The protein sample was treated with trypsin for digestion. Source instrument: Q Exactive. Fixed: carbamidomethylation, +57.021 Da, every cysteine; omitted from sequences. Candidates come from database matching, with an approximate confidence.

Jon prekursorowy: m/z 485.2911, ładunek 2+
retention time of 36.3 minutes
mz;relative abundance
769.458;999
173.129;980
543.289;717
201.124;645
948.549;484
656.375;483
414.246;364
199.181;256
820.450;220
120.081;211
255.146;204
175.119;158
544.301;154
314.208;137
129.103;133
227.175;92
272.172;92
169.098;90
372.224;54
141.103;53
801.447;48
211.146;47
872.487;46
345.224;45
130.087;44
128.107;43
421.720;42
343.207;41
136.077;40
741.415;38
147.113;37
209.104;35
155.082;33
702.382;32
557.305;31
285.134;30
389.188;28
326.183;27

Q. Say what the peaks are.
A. 769.458 y7, 173.129 a2, 543.289 y5, 201.124 b2, 656.375 y6, 414.246 y4, 199.181 int. LI-CO, 255.146 y2-NH3, 175.119 y1, 314.208 b3, 227.175 int. LI, 272.172 y2, 169.098 int. AP, 141.103 int. AP-CO, 343.207 y3, 326.183 y3-NH3

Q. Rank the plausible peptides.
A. TVLIEAAPR
Probability correct: 0.99

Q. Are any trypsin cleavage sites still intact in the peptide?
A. No, none.

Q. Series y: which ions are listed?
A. y1, y2, y3, y4, y5, y6 and y7.

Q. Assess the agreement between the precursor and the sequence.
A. From the calculated m/z, 485.2900, an error of +2.2 ppm follows.